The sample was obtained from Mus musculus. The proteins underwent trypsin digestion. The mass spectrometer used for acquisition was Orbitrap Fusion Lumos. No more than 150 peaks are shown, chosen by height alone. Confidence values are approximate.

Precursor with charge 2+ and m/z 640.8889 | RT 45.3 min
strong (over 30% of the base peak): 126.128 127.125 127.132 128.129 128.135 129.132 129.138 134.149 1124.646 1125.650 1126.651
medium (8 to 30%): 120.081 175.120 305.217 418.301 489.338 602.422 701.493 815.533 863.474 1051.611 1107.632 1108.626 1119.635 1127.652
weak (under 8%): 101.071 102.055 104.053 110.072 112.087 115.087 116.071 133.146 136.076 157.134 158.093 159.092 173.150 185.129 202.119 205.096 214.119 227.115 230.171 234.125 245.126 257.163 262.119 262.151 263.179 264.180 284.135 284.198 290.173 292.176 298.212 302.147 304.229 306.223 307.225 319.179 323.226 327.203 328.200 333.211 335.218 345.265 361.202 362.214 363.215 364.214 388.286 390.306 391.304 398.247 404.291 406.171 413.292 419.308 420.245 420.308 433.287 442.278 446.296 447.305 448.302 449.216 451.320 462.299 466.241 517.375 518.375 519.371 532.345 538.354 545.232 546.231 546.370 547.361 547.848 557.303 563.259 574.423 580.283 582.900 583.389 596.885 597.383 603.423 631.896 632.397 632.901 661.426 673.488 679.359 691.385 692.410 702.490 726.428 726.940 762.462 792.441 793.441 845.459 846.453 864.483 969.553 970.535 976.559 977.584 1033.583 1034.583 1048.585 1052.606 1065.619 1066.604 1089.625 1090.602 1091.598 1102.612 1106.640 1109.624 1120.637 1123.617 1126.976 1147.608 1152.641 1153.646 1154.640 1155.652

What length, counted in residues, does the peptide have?
It has 9 residues.

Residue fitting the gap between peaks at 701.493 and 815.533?
The peaks are 114.040 apart, matching asparagine (N) with residue mass 114.043.

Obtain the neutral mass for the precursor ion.
1279.763 Da, the result of (m/z minus 1.00728) times 2.

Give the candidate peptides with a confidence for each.
#1 [TMTpro]-LALVNFGSR, 99%

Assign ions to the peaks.
112.087 → immonium R-NH3
120.081 → immonium F
126.128 → reporter ion
127.125 → reporter ion
127.132 → reporter ion
128.129 → reporter ion
128.135 → reporter ion
129.132 → reporter ion
129.138 → reporter ion
133.146 → reporter ion
134.149 → reporter ion
158.093 → y1-NH3
175.120 → y1
245.126 → y2-NH3
262.151 → y2
284.198 → internal-ALV
302.147 → y3-NH3
305.217 → intact tag
306.223 → intact tag+i
307.225 → intact tag+2i
319.179 → y3
327.203 → internal-LVN
390.306 → a1
406.171 → internal-NFGS
418.301 → b1
419.308 → b1+i
420.308 → b1+2i
449.216 → y4-NH3
466.241 → y4
489.338 → b2
563.259 → y5-NH3
574.423 → a3
580.283 → y5
602.422 → b3
603.423 → b3+i
631.896 → prec-H2O²⁺
679.359 → y6
701.493 → b4
702.490 → b4+i
792.441 → y7
793.441 → y7+i
815.533 → b5
845.459 → y8-H2O
846.453 → y8-NH3
863.474 → y8
864.483 → y8+i
1089.625 → b8-NH3
1106.640 → b8

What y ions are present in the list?
y1, y2, y3, y4, y5, y6, y7 and y8.